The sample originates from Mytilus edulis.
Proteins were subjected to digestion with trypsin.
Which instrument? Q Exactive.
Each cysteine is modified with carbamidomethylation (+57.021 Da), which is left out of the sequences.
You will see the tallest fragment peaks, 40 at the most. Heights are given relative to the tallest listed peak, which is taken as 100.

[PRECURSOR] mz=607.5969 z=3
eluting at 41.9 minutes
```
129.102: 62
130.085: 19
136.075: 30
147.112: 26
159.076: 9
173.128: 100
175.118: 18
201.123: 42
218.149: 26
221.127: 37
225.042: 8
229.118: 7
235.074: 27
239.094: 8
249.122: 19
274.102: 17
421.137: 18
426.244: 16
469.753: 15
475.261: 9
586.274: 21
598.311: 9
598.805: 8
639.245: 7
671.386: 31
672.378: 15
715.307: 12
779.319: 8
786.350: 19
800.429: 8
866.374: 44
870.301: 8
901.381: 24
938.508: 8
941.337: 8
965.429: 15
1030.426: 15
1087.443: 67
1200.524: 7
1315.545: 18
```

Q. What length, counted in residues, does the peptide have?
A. 17 residues long.

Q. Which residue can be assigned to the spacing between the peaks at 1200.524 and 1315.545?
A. They sit 115.021 apart, and that matches aspartate (D) (residue mass 115.027).

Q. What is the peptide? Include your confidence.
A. {"TVM(ox)SADIGEDAECHAAK": "99%"}

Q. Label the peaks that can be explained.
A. [(129.10, "y1-H2O"), (130.09, "y1-NH3"), (147.11, "y1"), (159.08, "internal-SA"), (173.13, "a2"), (201.12, "b2"), (218.15, "y2"), (229.12, "internal-DI"), (235.07, "internal-M(ox)S"), (274.10, "internal-SAD"), (421.14, "internal-M(ox)SAD"), (426.24, "y4"), (586.27, "y5"), (786.35, "y7"), (901.38, "y8"), (1030.43, "y9"), (1087.44, "y10"), (1200.52, "y11"), (1315.55, "y12")]

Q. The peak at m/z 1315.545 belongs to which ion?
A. Identity of m/z 1315.545: y12 - the last 12 residues (DIGEDAECHAAK), charge 1+.